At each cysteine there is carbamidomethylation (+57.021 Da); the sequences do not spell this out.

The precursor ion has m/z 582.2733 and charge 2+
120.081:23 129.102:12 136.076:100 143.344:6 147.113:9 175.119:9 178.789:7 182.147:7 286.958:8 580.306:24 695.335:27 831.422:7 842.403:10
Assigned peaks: 120.081 Imm-F | 129.102 y1-H2O | 136.076 Imm-Y | 147.113 y1 | 580.306 y6 | 695.335 y7 | 842.403 y8
Candidate peptides: {"GTYFDGTGFAK": 0.90}
Theoretical neutral mass: 1162.5295 Da
Mass error: +2.2 ppm
Explained intensity: 83%
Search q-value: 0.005
Protein: Laminin subunit alpha-2 (LAMA2, P24043)
Organism: Homo sapiens
Precursor neutral mass: 1162.532 Da
Order not fixed by the main ion series: G1-Y3, G6-A10

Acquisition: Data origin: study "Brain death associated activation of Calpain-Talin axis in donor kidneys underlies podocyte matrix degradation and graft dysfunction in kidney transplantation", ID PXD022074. The sample comes from Homo sapiens. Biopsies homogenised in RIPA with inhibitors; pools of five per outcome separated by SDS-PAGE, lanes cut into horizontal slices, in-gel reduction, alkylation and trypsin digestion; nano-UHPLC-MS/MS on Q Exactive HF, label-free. Experimental condition: run type: fraction series; material: kidney cortex biopsy, pooled; fraction: gel slice 03. Digestion protease: trypsin. Instrument of acquisition: Q Exactive HF.